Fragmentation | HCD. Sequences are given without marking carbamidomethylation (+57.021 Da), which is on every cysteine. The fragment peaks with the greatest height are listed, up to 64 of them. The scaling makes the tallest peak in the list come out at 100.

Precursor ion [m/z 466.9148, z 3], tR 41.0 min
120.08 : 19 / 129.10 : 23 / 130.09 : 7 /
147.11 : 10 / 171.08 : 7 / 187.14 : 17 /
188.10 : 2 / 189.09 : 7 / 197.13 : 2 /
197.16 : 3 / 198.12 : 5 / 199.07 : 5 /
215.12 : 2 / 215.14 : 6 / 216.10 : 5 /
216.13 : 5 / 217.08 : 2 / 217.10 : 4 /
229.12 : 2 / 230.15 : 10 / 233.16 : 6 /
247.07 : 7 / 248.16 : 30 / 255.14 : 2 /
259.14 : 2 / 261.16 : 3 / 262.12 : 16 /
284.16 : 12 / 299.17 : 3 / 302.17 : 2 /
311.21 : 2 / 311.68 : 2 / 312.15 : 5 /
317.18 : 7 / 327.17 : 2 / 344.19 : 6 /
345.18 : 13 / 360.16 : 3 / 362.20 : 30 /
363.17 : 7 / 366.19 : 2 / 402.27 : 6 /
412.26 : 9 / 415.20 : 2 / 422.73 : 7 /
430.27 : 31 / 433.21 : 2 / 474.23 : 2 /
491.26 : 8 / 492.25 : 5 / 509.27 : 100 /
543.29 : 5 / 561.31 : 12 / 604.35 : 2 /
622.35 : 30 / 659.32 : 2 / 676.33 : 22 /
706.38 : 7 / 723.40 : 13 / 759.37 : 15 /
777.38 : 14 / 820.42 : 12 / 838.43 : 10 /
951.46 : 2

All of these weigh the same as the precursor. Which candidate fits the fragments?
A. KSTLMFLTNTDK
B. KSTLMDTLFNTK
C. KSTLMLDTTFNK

Best fit: B
In terms of matched b and y ions, the counts are 6 for A, 15 for B and 9 for C.

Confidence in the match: 99%
What each peak is:
y1 147.11
y2 248.16
y3 362.20
y4 509.27
y4++ 255.14
y5 622.35
y5++ 311.68
y6 723.40
y7 838.43
b2 216.13
b3 317.18
b4 430.27
b5 561.31
b6 676.33
b7 777.38
y1-H2O 129.10
y1-NH3 130.09
y2-H2O 230.15
y3-H2O 344.19
y3-NH3 345.18
y4-H2O 491.26
y5-H2O 604.35
y6-NH3 706.38
y7-H2O 820.42
y8-H2O 951.46
b2-H2O 198.12
b3-H2O 299.17
b4-H2O 412.26
b5-H2O 543.29
b7-H2O 759.37
a4 402.27
ST-H2O internal 171.08
TL-CO internal 187.14
NT-CO internal 188.10
ST internal 189.09
TL-H2O internal 197.13
DT-H2O internal 199.07
TL internal 215.14
NT internal 216.10
DT internal 217.08
LF-CO internal 233.16
MD internal 247.07
LF internal 261.16
FN internal 262.12
STL-H2O internal 284.16
STL internal 302.17
LMD internal 360.16
FNT internal 363.17
STLM internal 433.21
imm. F 120.08